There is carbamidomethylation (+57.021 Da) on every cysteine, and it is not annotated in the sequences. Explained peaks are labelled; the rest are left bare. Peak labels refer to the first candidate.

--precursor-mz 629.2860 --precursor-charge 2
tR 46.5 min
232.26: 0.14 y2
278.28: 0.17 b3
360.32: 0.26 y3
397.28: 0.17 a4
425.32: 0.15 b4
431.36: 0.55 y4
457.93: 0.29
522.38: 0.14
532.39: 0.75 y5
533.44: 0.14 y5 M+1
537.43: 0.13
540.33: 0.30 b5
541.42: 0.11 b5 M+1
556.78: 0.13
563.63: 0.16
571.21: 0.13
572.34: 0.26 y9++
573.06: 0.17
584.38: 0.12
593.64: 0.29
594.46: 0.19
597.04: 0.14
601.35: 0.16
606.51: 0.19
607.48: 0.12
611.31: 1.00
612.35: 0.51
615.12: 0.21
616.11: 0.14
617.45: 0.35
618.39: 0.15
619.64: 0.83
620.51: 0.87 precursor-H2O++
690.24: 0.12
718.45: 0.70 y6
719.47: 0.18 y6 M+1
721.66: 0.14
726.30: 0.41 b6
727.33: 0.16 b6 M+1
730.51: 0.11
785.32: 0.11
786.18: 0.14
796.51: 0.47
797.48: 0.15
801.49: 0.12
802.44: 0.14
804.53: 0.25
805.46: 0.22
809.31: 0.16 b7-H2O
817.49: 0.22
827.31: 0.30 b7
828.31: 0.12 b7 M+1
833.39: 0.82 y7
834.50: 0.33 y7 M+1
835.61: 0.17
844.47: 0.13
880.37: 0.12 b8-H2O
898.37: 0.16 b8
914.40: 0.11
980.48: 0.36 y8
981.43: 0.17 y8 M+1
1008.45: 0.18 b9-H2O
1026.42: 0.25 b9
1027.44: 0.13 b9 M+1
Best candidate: GGYFDWTAQGR
Posterior probability: 0.99
Runners-up: none
PTMs: none
Molecular formula: C57H76N16O17
Precursor error: +0.0 ppm
Bonds covered: 8 of 10
From protein: Rhodanese domain-containing protein (CHLRE_16g650050v5, A0A2K3CSR9)
Protein positions: 221-231
Protein's organism: Chlamydomonas reinhardtii
Neutral mass: 1256.557 Da

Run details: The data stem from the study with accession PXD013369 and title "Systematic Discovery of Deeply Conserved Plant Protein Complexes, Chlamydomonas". Material from Chlamydomonas reinhardtii was analysed. For digestion, trypsin was used. The experiment used CID for fragmentation. Fragment m/z values are accurate only to about 0.5.